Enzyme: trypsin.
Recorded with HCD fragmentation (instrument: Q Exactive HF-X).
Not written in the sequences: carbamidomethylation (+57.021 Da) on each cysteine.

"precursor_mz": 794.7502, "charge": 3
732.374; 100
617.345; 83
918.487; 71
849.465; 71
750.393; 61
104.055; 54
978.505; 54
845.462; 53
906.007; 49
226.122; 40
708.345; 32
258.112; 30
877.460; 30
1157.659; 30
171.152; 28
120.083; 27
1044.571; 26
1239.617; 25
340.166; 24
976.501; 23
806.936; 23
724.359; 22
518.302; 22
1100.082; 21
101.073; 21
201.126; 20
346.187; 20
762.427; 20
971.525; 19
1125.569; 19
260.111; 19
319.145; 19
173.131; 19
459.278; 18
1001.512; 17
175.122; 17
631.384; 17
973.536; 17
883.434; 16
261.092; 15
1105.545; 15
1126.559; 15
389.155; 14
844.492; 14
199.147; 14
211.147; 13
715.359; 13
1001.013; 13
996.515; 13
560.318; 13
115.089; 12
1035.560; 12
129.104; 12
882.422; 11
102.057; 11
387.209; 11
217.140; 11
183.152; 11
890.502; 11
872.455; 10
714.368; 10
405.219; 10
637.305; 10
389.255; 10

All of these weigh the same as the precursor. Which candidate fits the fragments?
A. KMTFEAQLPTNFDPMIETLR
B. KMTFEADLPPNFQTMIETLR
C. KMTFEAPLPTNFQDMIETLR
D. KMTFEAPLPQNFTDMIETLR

D, that is, KMTFEAPLPQNFTDMIETLR. Ion types: b and y; matched: 7 for A, 7 for B, 9 for C and 12 for D.

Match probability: 0.90
Annotation:
Q immonium 101.07
E immonium 102.06
M immonium 104.06
F immonium 120.08
y1 175.12
internal-PQN 340.17
y3 389.26
y4 518.30
y5 631.38
b5 637.31
b6 708.35
y12-NH3++ 724.36
y6 762.43
y7 877.46
b8 918.49
y8 978.51
y9 1125.57
b10-NH3 1126.56
y10 1239.62